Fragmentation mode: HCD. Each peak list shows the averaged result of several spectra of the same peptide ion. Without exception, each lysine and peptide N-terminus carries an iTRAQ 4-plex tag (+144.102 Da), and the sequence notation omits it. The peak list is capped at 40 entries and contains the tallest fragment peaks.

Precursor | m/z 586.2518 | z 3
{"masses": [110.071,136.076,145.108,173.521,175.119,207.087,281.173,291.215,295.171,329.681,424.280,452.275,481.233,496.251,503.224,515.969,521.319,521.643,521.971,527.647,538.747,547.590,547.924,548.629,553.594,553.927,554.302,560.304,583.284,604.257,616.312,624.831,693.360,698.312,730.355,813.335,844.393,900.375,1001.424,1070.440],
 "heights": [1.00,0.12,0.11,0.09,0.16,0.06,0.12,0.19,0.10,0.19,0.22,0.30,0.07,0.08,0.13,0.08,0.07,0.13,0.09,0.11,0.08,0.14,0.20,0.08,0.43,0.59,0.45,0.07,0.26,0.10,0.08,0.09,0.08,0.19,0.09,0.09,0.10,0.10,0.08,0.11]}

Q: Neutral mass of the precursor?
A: 1755.734 Da, where the mass equals 3 times (m/z − 1.00728).

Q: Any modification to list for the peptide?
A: Yes. Modification list: phosphorylation on S5.

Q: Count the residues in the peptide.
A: Length: 14 residues.

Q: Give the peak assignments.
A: 175.119 y1, 496.251 y4, 583.284 y5, 698.312 y6, 813.335 y7, 900.375 y8, 1001.424 y9, 452.275 b3, 295.171 b4^2, 1070.440 y10-H3PO4, 604.257 y11-H3PO4^2, 329.681 b5-H3PO4^2, 481.233 b8-H3PO4^2, 538.747 b9-H3PO4^2, 424.280 a3, 553.594 prec-H3PO4^3, 110.071 imm(H), 136.076 imm(Y), 145.108 cleaved tag, 553.927 prec-H3PO4^3 iso1

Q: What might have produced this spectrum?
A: IGHHS[Phospho]TSDDSSAYR - almost certain, 98%

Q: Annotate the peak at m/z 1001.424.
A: m/z 1001.424 is y9: the last 9 residues (TSDDSSAYR), charge 1+.

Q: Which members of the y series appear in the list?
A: y1, y4, y5, y6, y7, y8 and y9.